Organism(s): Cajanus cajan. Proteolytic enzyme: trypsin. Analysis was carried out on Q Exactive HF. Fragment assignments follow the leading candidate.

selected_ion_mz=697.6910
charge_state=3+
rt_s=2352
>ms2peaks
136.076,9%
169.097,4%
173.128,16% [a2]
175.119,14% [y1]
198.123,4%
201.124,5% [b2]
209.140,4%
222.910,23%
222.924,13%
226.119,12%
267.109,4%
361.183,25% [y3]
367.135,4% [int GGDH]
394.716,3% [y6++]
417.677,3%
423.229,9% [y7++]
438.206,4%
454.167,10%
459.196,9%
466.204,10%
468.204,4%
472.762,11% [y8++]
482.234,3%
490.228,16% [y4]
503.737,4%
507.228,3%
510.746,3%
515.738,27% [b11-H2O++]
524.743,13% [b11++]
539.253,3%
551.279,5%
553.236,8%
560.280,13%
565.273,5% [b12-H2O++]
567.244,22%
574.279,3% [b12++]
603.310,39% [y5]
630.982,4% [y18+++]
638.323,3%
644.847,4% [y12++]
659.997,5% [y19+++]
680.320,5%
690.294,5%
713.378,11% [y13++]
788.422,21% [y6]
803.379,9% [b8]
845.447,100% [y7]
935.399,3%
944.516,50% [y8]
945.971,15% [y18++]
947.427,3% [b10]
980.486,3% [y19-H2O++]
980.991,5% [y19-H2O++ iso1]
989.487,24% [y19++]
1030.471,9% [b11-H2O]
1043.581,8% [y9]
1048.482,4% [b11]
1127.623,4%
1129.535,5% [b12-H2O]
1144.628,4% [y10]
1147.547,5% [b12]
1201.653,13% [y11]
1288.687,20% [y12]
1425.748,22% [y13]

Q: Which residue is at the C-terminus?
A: Residue: arginine (R).

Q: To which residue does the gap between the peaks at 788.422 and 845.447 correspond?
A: The two peaks differ by 57.025; this matches glycine (G), residue mass 57.021.

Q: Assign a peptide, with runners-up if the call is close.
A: LSGGDHVHSGTVVGK[+57.0215]LEGER
Confidence: fairly high, 90%